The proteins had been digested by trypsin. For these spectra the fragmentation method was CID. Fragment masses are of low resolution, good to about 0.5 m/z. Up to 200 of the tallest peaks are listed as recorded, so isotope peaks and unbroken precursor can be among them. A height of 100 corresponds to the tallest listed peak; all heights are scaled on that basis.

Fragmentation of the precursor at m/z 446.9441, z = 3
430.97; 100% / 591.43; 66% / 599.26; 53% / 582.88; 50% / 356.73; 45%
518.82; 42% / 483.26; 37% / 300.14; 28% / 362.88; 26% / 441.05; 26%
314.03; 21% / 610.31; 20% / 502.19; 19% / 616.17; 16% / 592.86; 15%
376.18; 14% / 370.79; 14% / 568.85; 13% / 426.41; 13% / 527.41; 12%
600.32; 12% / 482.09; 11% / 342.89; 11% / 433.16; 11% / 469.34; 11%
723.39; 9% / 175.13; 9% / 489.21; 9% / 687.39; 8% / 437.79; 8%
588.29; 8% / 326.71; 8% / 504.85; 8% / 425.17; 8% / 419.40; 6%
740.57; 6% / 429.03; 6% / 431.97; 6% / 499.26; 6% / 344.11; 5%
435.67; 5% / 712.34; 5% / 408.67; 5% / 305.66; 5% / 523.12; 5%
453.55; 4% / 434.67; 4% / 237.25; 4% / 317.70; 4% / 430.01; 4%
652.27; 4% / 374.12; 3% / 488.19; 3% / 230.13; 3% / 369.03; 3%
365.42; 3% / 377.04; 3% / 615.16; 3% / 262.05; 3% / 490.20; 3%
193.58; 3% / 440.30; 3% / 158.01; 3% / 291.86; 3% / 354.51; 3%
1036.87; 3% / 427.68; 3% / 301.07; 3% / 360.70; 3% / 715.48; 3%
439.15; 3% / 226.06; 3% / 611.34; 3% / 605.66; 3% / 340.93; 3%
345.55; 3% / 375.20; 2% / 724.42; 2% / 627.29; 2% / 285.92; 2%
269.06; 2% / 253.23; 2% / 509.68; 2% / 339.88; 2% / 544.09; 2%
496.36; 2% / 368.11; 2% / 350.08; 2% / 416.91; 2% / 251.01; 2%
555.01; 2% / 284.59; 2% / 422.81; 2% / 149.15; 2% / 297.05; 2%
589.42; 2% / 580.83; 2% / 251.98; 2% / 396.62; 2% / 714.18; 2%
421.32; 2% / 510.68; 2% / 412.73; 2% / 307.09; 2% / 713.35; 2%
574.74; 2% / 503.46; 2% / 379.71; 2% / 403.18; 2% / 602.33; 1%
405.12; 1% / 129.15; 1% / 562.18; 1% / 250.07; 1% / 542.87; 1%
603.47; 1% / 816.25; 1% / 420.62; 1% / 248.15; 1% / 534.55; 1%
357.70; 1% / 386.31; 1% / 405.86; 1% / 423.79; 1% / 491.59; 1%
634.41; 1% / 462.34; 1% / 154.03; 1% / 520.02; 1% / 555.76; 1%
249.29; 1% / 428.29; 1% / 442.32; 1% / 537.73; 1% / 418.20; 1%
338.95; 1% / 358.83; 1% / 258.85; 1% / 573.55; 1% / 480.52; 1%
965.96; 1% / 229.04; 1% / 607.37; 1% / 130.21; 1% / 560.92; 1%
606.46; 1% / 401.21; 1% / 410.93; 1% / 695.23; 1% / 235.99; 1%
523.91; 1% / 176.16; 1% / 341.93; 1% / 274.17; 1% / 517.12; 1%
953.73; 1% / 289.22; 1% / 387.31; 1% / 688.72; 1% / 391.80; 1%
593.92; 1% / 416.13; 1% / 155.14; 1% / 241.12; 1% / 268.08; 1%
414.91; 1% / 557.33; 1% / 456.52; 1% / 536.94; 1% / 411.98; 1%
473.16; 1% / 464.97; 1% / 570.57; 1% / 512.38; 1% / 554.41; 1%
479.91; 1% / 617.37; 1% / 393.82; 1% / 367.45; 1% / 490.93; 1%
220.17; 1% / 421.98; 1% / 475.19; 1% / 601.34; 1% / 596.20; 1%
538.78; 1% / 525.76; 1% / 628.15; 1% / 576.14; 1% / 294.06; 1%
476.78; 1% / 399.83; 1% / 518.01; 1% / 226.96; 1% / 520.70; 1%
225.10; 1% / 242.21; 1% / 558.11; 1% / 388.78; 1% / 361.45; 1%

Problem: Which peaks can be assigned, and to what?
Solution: 175.13 (y1), 374.12 (y3), 502.19 (y5), 599.26 (y6), 300.14 (y6²⁺), 712.34 (y7), 356.73 (y7²⁺), 499.26 (b2), 627.29 (b3), 740.57 (b4), 370.79 (b4²⁺), 419.40 (b5²⁺), 483.26 (b7²⁺), 518.82 (b8²⁺), 582.88 (b9²⁺), 610.31 (b3-NH3), 723.39 (b4-NH3), 441.05 (precursor-H2O³⁺), 600.32 (y6 13C), 611.34 (b3-NH3 13C), 628.15 (b3 13C), 713.35 (y7 13C), 724.42 (b4-NH3 13C)

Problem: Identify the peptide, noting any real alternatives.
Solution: (tmt)-RLQLPGAAQR - 99%

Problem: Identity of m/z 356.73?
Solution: Ion: y7²⁺. m/z: 356.73. Corresponds to the last 7 residues (LPGAAQR), charge 2+.

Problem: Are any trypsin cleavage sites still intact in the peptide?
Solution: Yes, 1; the enzyme did not cut after R1.

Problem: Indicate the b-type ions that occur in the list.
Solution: b2, b3, b4, b5, b7, b8 and b9.